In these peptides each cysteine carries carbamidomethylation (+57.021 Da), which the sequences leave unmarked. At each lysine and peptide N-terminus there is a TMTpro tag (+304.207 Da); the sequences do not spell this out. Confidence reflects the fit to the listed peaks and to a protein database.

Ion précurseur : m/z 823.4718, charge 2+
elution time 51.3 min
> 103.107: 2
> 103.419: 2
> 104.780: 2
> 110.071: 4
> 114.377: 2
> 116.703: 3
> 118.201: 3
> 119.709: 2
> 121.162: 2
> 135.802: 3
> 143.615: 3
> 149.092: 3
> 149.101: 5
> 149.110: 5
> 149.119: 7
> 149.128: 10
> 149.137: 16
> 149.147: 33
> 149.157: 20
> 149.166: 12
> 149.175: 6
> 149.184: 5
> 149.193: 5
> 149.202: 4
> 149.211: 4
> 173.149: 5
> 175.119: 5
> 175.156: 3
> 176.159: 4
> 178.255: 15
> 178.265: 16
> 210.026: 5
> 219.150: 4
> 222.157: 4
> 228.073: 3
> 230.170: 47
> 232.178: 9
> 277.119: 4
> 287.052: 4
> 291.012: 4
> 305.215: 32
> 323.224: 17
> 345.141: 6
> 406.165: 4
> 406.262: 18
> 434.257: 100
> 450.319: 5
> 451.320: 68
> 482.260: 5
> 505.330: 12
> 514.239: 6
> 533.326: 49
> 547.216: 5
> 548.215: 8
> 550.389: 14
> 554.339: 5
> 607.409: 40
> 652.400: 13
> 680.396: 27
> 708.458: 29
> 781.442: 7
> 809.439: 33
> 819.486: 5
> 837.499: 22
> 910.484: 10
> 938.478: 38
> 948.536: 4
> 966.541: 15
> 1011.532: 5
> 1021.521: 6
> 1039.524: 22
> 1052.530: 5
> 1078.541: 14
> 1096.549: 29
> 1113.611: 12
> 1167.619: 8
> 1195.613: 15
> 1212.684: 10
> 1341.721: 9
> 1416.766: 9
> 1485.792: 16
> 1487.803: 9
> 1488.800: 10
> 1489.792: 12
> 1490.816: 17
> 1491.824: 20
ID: EVFEETGVK, near certain
PTMs: only the fixed ones
Calculated monoisotopic mass: 1644.9220 Da
Share of listed intensity explained: 59%
Bond coverage: 8 of 8
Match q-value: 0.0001
Protein match: Nucleoside diphosphate-linked moiety X motif 6 (Nudt6, Q8CH40)
Species: Mus musculus
Observed mass: 1644.929 Da
Stretches of unproven order: none
Fragment matches: 434.257 [b1], 451.320 [y1], 533.326 [b2], 607.409 [y3], 938.478 [b5], 809.439 [b4], 305.215 [intact tag], 1096.549 [b7], 708.458 [y4], 680.396 [b3], 1039.524 [b6], 837.499 [y5], 406.262 [a1], 966.541 [y6], 1195.613 [b8], 550.389 [y2], 1078.541 [b7-H2O], 652.400 [a3], 1113.611 [y7], 505.330 [a2], 1212.684 [y8], 910.484 [a5], 1167.619 [a8], 781.442 [a4], 1021.521 [b6-H2O], 819.486 [y5-H2O], 1011.532 [a6], 948.536 [y6-H2O], 277.119 [int FE]

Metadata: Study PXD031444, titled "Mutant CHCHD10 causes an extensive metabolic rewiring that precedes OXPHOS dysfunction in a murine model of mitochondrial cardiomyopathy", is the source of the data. Derived from Mus musculus. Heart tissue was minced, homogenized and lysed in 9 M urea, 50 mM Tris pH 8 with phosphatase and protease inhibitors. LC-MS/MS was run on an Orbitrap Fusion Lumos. Recorded for this sample: material: heart. The sample was digested using trypsin. Mass spectrometer: Orbitrap Fusion Lumos. Fragmentation method: HCD.